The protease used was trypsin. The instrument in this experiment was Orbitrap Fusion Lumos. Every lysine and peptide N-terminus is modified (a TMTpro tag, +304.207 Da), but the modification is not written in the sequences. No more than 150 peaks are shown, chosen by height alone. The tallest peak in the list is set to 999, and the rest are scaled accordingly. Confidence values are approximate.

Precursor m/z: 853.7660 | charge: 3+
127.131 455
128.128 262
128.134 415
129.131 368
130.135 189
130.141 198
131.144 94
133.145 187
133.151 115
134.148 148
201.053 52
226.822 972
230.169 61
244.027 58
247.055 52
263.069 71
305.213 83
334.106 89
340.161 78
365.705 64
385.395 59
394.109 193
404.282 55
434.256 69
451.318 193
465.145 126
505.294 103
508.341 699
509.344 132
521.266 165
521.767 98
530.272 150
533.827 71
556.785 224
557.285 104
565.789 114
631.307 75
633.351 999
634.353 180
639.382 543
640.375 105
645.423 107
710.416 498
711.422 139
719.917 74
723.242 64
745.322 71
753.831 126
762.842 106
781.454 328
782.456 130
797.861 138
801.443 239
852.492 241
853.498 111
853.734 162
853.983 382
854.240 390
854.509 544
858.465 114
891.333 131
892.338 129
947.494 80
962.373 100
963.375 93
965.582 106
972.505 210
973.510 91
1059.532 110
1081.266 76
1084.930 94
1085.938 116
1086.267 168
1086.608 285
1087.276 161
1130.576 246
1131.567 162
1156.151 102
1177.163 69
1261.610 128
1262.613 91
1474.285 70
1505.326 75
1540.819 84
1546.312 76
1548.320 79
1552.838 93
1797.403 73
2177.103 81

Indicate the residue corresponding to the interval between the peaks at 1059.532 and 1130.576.
The residue mass of alanine (A) is 71.037, which matches the gap of 71.044.

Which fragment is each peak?
mz,ion
127.13,reporter
128.13,reporter
128.13,reporter
129.13,reporter
130.14,reporter
130.14,reporter
131.14,reporter
133.15,reporter
133.15,reporter
134.15,reporter
263.07,internal M[+15.9949]D
305.21,whole tag
334.11,internal M[+15.9949]DA
340.16,internal PAGN
394.11,internal MM[+15.9949]D
434.26,b1
451.32,y1
465.15,internal AMM[+15.9949]D
505.29,b2
508.34,y2
509.34,y2 M+1
633.35,b3
634.35,b3 M+1
639.38,y3
710.42,y4
711.42,y4 M+1
781.45,y5
782.46,y5 M+1
801.44,b5
858.47,b6
965.58,y7
972.51,b7
973.51,b7 M+1
1059.53,b8
1130.58,b9
1261.61,b10
1262.61,b10 M+1

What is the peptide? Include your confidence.
  EAQPAGNSAMM[+15.9949]DALAAAMGK, probability 0.95

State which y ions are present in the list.
y1, y2, y3, y4, y5 and y7.

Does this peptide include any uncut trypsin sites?
No site was missed.

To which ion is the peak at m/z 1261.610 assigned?
m/z 1261.610 is labelled b10, which refers to the first 10 residues (EAQPAGNSAM), charge 1+.